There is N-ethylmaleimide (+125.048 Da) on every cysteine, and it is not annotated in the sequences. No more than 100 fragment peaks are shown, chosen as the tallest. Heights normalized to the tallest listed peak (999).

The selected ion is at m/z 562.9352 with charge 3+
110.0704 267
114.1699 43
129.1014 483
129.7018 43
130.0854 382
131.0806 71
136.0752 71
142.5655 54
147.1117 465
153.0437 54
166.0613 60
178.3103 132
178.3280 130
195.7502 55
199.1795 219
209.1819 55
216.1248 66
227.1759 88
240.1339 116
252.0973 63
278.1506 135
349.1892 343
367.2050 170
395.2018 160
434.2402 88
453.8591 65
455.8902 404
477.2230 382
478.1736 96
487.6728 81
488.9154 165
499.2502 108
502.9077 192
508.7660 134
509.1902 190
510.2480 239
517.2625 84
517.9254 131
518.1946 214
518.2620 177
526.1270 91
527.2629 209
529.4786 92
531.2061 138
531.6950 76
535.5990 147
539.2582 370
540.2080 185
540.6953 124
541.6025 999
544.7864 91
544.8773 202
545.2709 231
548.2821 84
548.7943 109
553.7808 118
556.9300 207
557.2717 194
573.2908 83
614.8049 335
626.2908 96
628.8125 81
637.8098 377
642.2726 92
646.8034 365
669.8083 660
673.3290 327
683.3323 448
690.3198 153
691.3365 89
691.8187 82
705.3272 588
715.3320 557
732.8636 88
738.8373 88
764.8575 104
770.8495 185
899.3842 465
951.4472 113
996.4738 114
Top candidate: ASVHM(ox)ELGRPEDAMK - very strong
PTMs: oxidation on M5
Molecular formula: C69H115N21O24S2
Calculated monoisotopic mass: 1685.7865 Da
Intensity explained: 58%
Bond coverage: 9 of 14
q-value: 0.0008
Neutral mass: 1685.784 Da
Interpreted peaks: 110.0704 immonium H, 129.1014 y1-H2O, 130.0854 y1-NH3, 131.0806 a2, 147.1117 y1, 240.1339 b3-H2O, 278.1506 y2, 349.1892 y3, 395.2018 b4, 477.2230 y12+++, 499.2502 b9++, 508.7660 y9++, 510.2480 y13+++, 539.2582 b10-NH3++, 541.6025 precursor-CH4SO+++, 556.9300 precursor-H2O+++, 557.2717 precursor-NH3+++, 573.2908 y10++, 614.8049 y11-CH4SO++, 637.8098 y11-H2O++, 646.8034 y11++, 669.8083 b12++, 683.3323 y12-CH4SO++, 690.3198 y6, 705.3272 b13++, 715.3320 y12++, 732.8636 y13-CH4SO++, 764.8575 y13++, 770.8495 b14++

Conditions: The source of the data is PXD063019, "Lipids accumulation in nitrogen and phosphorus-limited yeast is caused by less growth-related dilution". The study's record names Yarrowia lipolytica and Rhodotorula toruloides. Recorded for this sample: strain: IFO0880; material: cells; method: label-free data-dependent acquisition, Orbitrap Fusion Lumos. Proteins were cut into peptides with trypsin. Fragmentation mode: HCD.